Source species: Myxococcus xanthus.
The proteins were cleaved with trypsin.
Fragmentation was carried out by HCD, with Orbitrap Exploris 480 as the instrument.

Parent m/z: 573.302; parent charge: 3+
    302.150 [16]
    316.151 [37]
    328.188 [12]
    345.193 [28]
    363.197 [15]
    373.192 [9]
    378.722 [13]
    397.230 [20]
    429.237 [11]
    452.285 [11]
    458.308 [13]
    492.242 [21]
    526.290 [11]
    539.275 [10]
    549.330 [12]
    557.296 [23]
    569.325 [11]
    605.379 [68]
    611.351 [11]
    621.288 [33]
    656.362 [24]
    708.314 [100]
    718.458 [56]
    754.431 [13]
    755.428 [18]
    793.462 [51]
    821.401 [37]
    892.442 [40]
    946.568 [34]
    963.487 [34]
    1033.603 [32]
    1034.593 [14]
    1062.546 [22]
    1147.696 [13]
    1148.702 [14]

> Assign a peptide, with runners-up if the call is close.
SAAVDLVVAAISEESTR (very strong, 99%)

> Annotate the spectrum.
363.197: y3, 492.242: y4, 621.288: y5, 708.314: y6, 821.401: y7, 892.442: y8, 963.487: y9, 1062.546: y10, 557.296: b6, 656.362: b7, 755.428: b8, 345.193: y3-H2O, 539.275: b6-H2O, 328.188: internal-VDL
Apparently also in the isolation window: LSDLLFVLAR/2 at m/z 573.85, with 316.151: b3, 429.237: b4, 458.308: y4, 605.379: y5, 718.458: y6, 946.568: y8, 1033.603: y9